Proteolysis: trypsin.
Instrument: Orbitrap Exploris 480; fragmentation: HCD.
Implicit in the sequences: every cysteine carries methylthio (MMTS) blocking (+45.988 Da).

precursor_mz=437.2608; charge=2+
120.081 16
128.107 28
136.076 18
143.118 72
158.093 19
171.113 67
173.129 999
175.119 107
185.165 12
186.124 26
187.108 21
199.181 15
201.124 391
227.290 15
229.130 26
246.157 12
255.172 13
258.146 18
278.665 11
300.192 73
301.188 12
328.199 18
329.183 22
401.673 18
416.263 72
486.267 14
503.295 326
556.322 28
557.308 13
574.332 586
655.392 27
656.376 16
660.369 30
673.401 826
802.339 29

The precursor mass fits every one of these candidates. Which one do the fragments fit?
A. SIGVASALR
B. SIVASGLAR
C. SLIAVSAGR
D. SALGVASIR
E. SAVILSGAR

Candidate B, SIVASGLAR. The counts of b and y ions that match are 4 for A, 8 for B, 3 for C, 2 for D and 4 for E.

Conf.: confident, 99%
Peak labels: a(2) (173.13), y(7) (673.40), y(6) (574.33), b(2) (201.12), y(5) (503.30), y(1) (175.12), b(3) (300.19), internal VA-CO (143.12), y(4) (416.26), internal VA (171.11), y(6)-H2O (556.32), y(7)-H2O (655.39), y(2)-NH3 (229.13), internal ASGL (329.18), y(1)-NH3 (158.09), internal VAS (258.15), y(7)-H2O++ (328.20), y(7)-NH3 (656.38), y(5)-NH3 (486.27), y(6)-NH3 (557.31), y(2) (246.16), y(6)-H2O++ (278.67)